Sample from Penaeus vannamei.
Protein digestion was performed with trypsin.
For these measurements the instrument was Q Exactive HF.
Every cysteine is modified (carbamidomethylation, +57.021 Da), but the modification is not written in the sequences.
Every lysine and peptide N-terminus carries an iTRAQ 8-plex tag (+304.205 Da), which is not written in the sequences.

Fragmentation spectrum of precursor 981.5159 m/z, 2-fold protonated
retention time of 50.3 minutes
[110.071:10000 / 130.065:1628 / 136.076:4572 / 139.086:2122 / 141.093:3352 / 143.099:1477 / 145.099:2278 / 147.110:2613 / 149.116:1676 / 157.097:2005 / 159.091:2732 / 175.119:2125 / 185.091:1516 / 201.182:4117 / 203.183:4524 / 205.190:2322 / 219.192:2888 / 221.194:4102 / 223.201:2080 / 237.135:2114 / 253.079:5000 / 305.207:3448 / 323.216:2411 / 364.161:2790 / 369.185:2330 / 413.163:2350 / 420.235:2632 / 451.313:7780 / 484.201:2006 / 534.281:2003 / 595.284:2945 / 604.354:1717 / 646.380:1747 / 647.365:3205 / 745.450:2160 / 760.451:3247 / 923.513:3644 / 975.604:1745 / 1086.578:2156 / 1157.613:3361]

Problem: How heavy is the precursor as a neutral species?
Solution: M = (m/z − 1.00728) × 2 = 1961.017 Da.

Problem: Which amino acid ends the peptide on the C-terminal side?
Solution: Asparagine (N)

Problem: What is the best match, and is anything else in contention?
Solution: DNLLYYAPLPEHVN - 0.99

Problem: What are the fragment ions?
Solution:
110.071: imm. H
136.076: imm. Y
923.513: b5
1157.613: b7
760.451: b4
647.365: b3
595.284: y5
364.161: int(PEH)
420.235: b1
369.185: y3
1086.578: b6
534.281: b2

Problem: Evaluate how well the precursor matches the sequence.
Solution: Expected m/z 981.5173; deviation -1.5 ppm.